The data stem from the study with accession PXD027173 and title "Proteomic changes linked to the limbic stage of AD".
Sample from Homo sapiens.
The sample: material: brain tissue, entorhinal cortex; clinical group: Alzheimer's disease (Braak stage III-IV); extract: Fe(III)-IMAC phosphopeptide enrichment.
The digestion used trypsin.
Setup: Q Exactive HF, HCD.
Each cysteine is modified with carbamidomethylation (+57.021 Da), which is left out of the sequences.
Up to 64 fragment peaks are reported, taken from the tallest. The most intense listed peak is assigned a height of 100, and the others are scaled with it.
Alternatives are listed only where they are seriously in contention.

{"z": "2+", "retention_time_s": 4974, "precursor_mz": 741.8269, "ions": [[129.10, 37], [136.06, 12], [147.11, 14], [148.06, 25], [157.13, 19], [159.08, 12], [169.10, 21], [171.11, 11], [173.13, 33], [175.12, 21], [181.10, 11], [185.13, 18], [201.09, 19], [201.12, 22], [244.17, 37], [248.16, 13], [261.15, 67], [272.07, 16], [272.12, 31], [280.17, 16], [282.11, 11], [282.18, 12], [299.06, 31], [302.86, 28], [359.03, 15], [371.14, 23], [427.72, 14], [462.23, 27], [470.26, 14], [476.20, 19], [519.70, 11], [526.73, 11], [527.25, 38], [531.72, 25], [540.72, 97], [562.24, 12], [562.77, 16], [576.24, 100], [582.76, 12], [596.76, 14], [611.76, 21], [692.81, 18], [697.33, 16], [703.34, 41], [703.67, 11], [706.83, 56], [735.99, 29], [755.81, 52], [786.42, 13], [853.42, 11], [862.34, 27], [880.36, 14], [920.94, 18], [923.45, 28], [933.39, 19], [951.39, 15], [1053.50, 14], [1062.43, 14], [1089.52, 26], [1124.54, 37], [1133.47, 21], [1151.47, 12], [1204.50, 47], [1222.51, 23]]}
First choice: ENS(ph)REALAEAALE
ID confidence: near certain
Modified residues: phosphorylation on S3; Formula: C57H96N17O27P; Theoretical neutral mass: 1481.6399 Da; Mass error: -0.5 ppm; Share of listed intensity explained: 48%; Bonds covered: 6 of 12; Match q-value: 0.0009; Organism: Homo sapiens; Neutral mass: 1481.639 Da; Cleavage: one end was not made by the enzyme; Order not shown by the fragments: E1-L7
Peak identities:
576.24 → b_10^2
540.72 → b_9^2
261.15 → y_2
1204.50 → b_11-H2O
527.25 → b_10-H3PO4^2
1124.54 → b_11-H3PO4
272.12 → int AEA
862.34 → b_7-H2O
148.06 → y_1
531.72 → b_9-H2O^2
1222.51 → b_11
611.76 → b_11^2
1133.47 → b_10-H2O
476.20 → b_8^2
933.39 → b_8-H2O
201.09 → int EA
157.13 → int AL-CO
185.13 → int AL
562.77 → b_11-H3PO4^2
951.39 → b_8
880.36 → b_7
1062.43 → b_9-H2O
1053.50 → b_10-H3PO4
1151.47 → b_10
853.42 → b_8-H3PO4